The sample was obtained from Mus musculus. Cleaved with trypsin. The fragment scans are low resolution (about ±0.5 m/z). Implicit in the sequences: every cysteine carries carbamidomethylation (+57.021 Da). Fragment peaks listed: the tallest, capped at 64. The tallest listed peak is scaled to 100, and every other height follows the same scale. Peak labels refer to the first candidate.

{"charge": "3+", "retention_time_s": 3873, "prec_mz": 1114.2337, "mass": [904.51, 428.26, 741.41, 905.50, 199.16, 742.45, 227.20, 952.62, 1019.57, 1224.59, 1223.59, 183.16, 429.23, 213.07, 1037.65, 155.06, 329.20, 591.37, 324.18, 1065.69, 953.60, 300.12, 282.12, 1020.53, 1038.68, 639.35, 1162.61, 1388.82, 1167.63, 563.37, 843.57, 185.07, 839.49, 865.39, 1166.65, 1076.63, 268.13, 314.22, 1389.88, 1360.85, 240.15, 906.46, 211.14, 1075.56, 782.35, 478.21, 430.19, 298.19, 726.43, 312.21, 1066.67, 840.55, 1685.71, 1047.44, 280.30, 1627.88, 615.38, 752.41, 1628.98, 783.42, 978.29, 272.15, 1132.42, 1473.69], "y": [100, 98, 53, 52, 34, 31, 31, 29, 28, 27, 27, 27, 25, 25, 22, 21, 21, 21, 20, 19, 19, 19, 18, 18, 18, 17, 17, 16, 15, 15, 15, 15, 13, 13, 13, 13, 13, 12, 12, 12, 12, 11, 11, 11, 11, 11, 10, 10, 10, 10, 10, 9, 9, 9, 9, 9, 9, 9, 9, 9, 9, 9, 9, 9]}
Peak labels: 199.16 = a(2)+; 227.20 = b(2)+; 272.15 = y(2)+; 312.21 = y(3)-NH3+; 314.22 = b(3)+; 329.20 = y(3)+; 428.26 = y(4)+; 429.23 = y(4)+ iso1; 741.41 = y(7)+; 742.45 = y(7)+ iso1; 843.57 = y(15)++; 904.51 = y(8)+; 905.50 = y(8)+ iso1; 952.62 = b(9)+; 953.60 = b(9)+ iso1; 978.29 = b(19)++; 1019.57 = y(9)+; 1020.53 = y(9)+ iso1; 1037.65 = a(10)+; 1065.69 = b(10)+; 1066.67 = b(10)+ iso1; 1076.63 = y(30)+++; 1162.61 = b(11)+; 1166.65 = y(10)+; 1223.59 = y(11)+; 1360.85 = a(13)+; 1388.82 = b(13)+; 1389.88 = b(13)+ iso1; 1473.69 = y(13)+; 1685.71 = y(15)+
Candidates, best first: {"LLSPIASNRLPPEPGLPDSYGFDYPTDVGPR": 0.99}
Chemical formula: C152H230N38O47 | Calculated monoisotopic mass: 3339.6776 Da | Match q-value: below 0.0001 | Neutral mass: 3339.679 Da | Order taken from the database: P4-R9, P12-E13, P14-L16, P17-D18, P25-D27, P30-R31